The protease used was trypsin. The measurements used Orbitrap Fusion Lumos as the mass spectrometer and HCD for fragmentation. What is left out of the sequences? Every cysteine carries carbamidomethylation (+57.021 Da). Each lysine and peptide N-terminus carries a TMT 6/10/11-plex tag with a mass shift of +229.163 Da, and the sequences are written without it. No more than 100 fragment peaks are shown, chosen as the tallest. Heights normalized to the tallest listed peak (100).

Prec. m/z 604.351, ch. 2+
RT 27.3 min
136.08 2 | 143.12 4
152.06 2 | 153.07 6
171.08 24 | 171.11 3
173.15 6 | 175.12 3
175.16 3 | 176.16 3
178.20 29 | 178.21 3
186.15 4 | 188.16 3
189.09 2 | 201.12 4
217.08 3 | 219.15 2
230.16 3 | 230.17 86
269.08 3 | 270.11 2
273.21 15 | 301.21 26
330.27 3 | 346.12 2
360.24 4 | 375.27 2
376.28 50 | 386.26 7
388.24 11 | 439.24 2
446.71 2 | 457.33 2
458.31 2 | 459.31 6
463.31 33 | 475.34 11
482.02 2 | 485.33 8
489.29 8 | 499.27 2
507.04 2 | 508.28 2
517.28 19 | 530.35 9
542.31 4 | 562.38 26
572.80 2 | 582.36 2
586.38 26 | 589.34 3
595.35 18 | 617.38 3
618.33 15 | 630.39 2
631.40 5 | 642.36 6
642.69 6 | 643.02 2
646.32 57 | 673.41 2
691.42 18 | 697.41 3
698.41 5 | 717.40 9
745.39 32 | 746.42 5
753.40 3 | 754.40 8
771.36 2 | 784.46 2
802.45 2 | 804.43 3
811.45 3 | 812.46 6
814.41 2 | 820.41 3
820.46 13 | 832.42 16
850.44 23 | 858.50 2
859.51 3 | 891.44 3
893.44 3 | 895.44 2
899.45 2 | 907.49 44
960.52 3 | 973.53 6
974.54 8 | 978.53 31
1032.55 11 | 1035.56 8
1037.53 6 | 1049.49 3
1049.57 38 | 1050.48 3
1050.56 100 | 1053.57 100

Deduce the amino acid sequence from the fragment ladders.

Charge 2+ and m/z 604.351 put the neutral mass of the precursor at 1206.687 Da.

The y-ion series, read from the C-terminus, with a start of 19.018 (water plus a proton):
y1 376.28: +357.26 = K(+229.16)
y2 463.31: +87.03 = S
y3 562.38: +99.07 = V
y4 691.42: +129.04 = E
y5 820.46: +129.04 = E
y6 907.49: +87.03 = S
Subtracting the last y ion from MH+: 300.20 = A with the terminal +229.16

b series, reading in from the N-terminus, initial value a proton (1.007):
b1 301.21: +300.20 = A with the terminal +229.16
b2 388.24: +87.03 = S
b3 517.28: +129.04 = E
b4 646.32: +129.04 = E
b5 745.39: +99.07 = V
b6 832.42: +87.03 = S
Gap from the last b ion to MH+ - H2O: 357.26 = K(+229.16)

We match the spectrum to ASEEVSK, calculated mass 1206.686 Da.

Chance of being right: 0.99
Labelled peaks:
230.17  whole tag
273.21  a1
301.21  b1
346.12  internal-SEE
360.24  a2
376.28  y1
388.24  b2
463.31  y2
489.29  a3
499.27  b3-H2O
517.28  b3
562.38  y3
595.35  precursor-H2O(2+)
618.33  a4
646.32  b4
673.41  y4-H2O
691.42  y4
717.40  a5
745.39  b5
802.45  y5-H2O
804.43  a6
814.41  b6-H2O
820.46  y5
832.42  b6
907.49  y6